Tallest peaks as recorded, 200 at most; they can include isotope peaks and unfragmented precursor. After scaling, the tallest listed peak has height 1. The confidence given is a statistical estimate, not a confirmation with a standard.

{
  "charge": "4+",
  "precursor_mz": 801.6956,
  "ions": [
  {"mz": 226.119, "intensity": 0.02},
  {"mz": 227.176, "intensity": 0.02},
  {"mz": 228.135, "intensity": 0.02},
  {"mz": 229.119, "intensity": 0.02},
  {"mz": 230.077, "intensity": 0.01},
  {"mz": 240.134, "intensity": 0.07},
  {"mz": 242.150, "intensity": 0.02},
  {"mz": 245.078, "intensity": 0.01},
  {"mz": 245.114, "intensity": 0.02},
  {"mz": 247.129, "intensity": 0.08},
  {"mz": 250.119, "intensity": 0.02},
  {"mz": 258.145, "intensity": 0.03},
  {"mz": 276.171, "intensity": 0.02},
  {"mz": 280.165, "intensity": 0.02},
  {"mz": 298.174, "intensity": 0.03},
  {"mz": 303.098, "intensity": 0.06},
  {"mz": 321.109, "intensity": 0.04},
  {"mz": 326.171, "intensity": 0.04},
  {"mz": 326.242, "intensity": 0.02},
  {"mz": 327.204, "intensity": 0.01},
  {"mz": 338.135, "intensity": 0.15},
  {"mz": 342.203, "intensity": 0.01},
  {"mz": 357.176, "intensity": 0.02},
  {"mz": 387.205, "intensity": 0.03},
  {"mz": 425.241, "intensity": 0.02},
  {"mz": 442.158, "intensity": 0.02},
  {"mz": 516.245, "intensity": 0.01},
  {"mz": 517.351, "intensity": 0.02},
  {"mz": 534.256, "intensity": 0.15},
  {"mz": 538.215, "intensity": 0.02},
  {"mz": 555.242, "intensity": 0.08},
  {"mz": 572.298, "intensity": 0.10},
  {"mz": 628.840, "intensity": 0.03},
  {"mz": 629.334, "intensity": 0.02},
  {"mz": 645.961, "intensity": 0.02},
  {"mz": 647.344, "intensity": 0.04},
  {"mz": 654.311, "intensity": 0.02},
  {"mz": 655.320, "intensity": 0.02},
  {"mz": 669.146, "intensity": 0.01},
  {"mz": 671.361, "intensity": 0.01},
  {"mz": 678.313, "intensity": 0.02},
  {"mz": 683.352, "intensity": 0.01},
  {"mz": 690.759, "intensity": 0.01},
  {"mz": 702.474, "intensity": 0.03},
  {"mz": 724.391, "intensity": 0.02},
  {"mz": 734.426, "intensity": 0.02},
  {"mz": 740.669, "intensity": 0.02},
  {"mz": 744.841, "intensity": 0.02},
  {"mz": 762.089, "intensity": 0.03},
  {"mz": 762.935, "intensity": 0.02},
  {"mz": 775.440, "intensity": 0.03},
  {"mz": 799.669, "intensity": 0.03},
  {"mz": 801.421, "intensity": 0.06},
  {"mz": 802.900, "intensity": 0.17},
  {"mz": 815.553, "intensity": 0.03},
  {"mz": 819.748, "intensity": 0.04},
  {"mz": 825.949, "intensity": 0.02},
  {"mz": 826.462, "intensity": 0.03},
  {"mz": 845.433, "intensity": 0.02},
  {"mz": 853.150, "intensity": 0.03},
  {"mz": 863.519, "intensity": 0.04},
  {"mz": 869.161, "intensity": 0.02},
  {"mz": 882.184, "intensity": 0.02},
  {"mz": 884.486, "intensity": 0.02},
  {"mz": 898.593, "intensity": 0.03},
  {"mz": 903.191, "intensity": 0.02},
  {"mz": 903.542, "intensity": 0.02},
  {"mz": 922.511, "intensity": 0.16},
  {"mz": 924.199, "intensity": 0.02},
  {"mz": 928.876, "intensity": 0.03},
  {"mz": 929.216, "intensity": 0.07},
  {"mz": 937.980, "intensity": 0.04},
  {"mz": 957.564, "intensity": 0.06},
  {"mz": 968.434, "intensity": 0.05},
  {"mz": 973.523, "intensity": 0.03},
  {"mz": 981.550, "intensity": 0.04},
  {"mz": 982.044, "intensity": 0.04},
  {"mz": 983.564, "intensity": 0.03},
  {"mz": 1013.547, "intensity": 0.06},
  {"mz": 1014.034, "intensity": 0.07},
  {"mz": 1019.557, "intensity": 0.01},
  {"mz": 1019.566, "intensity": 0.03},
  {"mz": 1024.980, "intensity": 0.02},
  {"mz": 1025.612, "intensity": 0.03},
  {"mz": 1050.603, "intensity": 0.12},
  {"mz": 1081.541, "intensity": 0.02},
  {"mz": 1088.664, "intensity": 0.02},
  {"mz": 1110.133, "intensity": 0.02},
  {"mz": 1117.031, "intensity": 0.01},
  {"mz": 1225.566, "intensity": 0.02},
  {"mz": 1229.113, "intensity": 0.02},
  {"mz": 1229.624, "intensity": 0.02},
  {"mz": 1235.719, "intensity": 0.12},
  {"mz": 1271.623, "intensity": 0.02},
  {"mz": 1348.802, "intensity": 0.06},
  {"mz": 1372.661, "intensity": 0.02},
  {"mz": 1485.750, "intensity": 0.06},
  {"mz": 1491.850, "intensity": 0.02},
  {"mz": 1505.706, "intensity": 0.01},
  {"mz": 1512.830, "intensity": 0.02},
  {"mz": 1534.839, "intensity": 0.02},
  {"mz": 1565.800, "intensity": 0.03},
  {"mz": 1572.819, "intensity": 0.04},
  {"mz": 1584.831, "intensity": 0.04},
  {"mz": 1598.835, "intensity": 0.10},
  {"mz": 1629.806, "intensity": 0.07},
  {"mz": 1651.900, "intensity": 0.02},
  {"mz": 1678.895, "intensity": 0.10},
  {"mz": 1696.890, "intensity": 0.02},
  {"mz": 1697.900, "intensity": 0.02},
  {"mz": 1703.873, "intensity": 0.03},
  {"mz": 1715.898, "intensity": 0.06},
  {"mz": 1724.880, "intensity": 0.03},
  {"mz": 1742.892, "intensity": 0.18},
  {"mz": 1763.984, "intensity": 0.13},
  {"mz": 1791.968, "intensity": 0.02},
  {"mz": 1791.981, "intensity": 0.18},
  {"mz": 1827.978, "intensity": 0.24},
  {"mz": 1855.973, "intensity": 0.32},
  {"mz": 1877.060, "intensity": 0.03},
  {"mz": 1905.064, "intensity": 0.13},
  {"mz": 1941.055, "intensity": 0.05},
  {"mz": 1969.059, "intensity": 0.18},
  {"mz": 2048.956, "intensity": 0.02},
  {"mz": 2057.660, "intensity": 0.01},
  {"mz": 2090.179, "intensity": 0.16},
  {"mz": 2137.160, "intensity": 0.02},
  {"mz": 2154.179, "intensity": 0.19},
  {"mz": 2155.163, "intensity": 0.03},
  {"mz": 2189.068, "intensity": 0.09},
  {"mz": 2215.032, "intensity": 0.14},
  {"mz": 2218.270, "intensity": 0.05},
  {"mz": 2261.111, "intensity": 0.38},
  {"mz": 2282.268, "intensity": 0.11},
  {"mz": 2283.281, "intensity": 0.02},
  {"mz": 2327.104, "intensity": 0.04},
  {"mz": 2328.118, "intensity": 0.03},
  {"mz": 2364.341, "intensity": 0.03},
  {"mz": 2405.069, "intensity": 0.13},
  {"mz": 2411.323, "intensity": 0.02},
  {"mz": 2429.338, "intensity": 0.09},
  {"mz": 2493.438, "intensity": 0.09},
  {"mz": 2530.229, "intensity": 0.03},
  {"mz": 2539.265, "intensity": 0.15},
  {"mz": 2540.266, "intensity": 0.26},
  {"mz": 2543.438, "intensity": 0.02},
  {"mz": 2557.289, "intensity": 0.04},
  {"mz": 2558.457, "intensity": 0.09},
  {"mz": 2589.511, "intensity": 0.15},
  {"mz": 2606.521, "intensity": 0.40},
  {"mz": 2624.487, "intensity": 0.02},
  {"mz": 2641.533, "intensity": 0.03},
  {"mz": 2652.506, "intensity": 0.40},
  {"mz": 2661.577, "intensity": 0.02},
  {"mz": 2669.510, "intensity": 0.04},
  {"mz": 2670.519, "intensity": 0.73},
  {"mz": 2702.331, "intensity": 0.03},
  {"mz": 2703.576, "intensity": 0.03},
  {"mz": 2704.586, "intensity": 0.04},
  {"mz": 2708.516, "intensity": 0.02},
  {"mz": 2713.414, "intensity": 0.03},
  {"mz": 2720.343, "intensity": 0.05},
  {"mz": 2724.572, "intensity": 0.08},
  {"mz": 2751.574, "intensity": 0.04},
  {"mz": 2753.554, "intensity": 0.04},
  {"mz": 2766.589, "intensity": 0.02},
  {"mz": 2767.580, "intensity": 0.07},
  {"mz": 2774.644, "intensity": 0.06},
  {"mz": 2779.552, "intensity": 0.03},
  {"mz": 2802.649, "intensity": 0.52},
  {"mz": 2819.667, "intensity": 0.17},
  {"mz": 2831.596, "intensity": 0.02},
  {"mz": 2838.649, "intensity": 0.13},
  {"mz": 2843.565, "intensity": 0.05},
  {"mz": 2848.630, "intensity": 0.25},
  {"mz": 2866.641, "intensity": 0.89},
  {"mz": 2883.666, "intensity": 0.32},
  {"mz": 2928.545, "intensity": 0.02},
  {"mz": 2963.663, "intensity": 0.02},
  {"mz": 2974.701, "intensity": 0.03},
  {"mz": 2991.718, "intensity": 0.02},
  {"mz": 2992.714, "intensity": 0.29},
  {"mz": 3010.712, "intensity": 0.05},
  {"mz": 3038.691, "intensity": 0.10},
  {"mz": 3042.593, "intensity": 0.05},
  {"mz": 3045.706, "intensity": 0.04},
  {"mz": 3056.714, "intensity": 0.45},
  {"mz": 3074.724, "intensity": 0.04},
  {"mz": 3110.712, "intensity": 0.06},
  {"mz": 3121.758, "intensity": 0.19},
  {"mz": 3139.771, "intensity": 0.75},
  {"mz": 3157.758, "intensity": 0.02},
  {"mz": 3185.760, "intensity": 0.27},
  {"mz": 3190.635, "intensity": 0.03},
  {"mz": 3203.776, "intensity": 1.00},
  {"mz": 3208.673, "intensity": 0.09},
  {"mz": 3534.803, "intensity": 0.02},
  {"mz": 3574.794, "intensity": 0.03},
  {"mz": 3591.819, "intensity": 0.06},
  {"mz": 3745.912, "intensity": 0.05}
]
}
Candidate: GTVLDDSRARGKPM(+15.99)ELIIGKKFKLPVW(+3.99)E
Confidence: 80%
Could also be: GTVLDDSRARGKP(+15.99)MELIIGKKFKLPVW(+3.99)E, 5%
The peaks do not settle the modification site.
Taxon: Homo sapiens
Neutral mass: 3202.753 Da
What each peak is under the best match: b3-H2O = 240.13, b3 = 258.15, y2 = 338.14, internal PVW(+3.99) = 387.21, y4-H2O = 516.25, internal KFKL = 517.35, y4 = 534.26, b12(2+) = 628.84, y5-H2O = 629.33, y5 = 647.34, y6 = 775.44, b23(3+) = 853.15, y7 = 922.51, b19(2+) = 1013.55, y8 = 1050.60, y10 = 1235.72, y11 = 1348.80, b15-CH4SO = 1565.80, b15 = 1629.81, b16-CH4SO = 1678.90, b16-H2O = 1724.88, b16 = 1742.89, b17-CH4SO = 1791.98, a17 = 1827.98, b17 = 1855.97, b18-CH4SO = 1905.06, a18 = 1941.06, b18 = 1969.06, b20-CH4SO = 2090.18, b20-NH3 = 2137.16, b20 = 2154.18, b21-CH4SO = 2218.27, b21 = 2282.27, b21+i = 2283.28, b22-H2O = 2411.32, b22 = 2429.34, b23-CH4SO = 2493.44, b24-CH4SO = 2606.52, b24-H2O = 2652.51, b24 = 2670.52, b25-CH4SO = 2703.58, b25-CH4SO+i = 2704.59, b25 = 2767.58, b26-CH4SO = 2802.65, a26 = 2838.65, b26-H2O = 2848.63, b26 = 2866.64, b27-CH4SO = 2992.71, b27-H2O = 3038.69, y26 = 3045.71, b27 = 3056.71, precursor = 3203.78

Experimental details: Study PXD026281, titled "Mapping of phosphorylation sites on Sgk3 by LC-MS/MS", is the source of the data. This one is from Homo sapiens. Sample details: strain: HEK 293T cells (expression host); material: purified recombinant Sgk3 protein; extract: GluC digest. Digestion: Glu-C. Data were collected on Q Exactive. Peaks come from MaxQuant's processed lists, in which most multiply charged fragments are given as 1+.